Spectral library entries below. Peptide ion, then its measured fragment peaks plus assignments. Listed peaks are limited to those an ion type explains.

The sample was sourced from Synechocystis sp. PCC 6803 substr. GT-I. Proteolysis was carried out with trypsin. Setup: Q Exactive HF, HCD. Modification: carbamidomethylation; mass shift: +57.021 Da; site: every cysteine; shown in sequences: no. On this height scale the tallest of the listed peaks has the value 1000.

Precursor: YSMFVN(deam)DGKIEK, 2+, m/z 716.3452
(104.0532,637) <immonium M>, (120.0811,231) <immonium F>, (129.1024,173) <y1-H2O>, (130.0862,71) <y1-NH3>, (136.0758,542) <immonium Y>, (147.1128,229) <y1>, (223.1080,352) <a2>, (233.0921,176) <b2-H2O>, (251.1032,466) <b2>, (364.1320,481) <b3-H2O>,
(366.1484,142) <internal SMF>, (382.1429,256) <b3>, (416.1772,56) <internal N(deam)DGK>, (501.2159,225) <a4>, (529.2121,68) <b4>, (574.3553,308) <y5>, (634.8111,58) <y11^2>, (689.3823,366) <y6>, (804.4095,1000) <y7>, (903.4789,834) <y8>,
(1050.5488,492) <y9>, (1181.5884,244) <y10>
Assignment confidence: 0.99

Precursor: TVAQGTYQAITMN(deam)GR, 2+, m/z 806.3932
(136.0757,69) <immonium Y>, (173.1287,994) <a2>, (186.0876,35) <internal QG>, (200.1033,270) <internal AQ>, (201.1237,852) <b2>, (232.1405,809) <y2>, (272.1609,226) <b3>, (347.1673,362) <y3>, (358.1706,42) <internal AQGT>, (372.2251,35) <a4>,
(400.2182,58) <b4>, (478.2082,143) <y4>, (540.2756,41) <b6-H2O>, (579.2562,714) <y5>, (661.8107,218) <y12-H2O^2>, (670.8181,46) <y12^2>, (692.3390,312) <y6>, (697.3300,57) <y13-H2O^2>, (703.3421,35) <b7-H2O>, (763.3771,535) <y7>,
(874.4102,63) <y8-NH3>, (891.4354,393) <y8>, (1054.4983,546) <y9>, (1155.5428,287) <y10>, (1194.5586,131) <y11-H2O>, (1195.5470,45) <y11-NH3>, (1212.5669,1000) <y11>, (1323.6066,49) <y12-NH3>, (1340.6349,149) <y12>, (1393.6624,57) <y13-H2O>,
(1411.6616,430) <y13>
Assignment confidence: 0.99

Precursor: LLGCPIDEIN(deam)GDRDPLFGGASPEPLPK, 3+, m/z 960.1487
(199.1806,407) <a2>, (211.1441,51) <internal PI>, (218.0593,103) <internal GC>, (226.1549,63) <y2-H2O>, (227.1024,32) <internal PE>, (227.1752,303) <b2>, (244.1655,393) <y2>, (284.1967,140) <b3>, (324.1549,29) <internal PEP>, (326.1711,70) <internal PID>,
(331.1431,129) <internal LGC>, (416.2323,163) <a4>, (428.1959,30) <internal LGCP>, (437.2386,36) <internal PEPL>, (444.2272,156) <b4>, (454.3021,225) <y4>, (455.2131,68) <internal PIDE>, (541.2796,38) <b5>, (568.2976,45) <internal PIDEI>, (680.3975,116) <y6>,
(683.3244,72) <internal PIDEIN(deam)>, (767.4280,74) <y7>, (790.9249,40) <y15^2>, (865.7512,47) <y24^3>, (876.9485,212) <y17^2>, (934.4622,283) <y18^2>, (952.5098,201) <y10>, (991.0046,115) <y19^2>, (1055.5260,149) <y20^2>, (1099.5796,124) <y11>,
(1113.0394,228) <y21^2>, (1169.5822,64) <y22^2>, (1209.1033,43) <y23-H2O^2>, (1209.6061,70) <y23-H2O^2 13C>, (1218.1082,1000) <y23^2>, (1298.1266,39) <y24^2>, (1309.7198,164) <y13>, (1326.6354,371) <y25^2>, (1752.8914,72) <y17>, (1867.9149,31) <y18>
Assignment confidence: 0.99